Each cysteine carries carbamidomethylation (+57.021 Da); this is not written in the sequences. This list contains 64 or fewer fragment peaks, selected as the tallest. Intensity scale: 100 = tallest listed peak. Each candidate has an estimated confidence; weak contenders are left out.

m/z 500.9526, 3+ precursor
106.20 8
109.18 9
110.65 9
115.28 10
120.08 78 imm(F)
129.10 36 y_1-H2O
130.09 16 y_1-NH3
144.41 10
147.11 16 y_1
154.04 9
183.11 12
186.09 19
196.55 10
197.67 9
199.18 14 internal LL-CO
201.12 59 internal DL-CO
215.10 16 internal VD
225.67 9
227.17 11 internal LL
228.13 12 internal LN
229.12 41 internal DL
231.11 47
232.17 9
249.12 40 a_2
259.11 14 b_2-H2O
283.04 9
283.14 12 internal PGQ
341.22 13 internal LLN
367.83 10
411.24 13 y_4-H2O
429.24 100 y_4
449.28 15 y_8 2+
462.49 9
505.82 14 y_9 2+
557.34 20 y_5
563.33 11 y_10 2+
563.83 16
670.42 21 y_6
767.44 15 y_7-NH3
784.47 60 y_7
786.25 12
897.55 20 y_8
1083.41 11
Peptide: EFVDLLNLKPGQK (prob. 99%)
Modified residues: none; Elemental formula: C69H113N17O20; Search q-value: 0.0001; Protein: phosphoethanolamine N-methyltransferase (pmt, A0A671VYI3); Taxon: Sparus aurata; Observed mass: 1499.836 Da; Stretches of unproven order: E1-V3, P10-Q12

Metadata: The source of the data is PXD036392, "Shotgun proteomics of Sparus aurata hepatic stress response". The sample was sourced from Sparus aurata. Sample conditions: material: liver; trial: overcrowding; time: 54 days. The digesting enzyme was trypsin. The mass spectrometer was Q Exactive.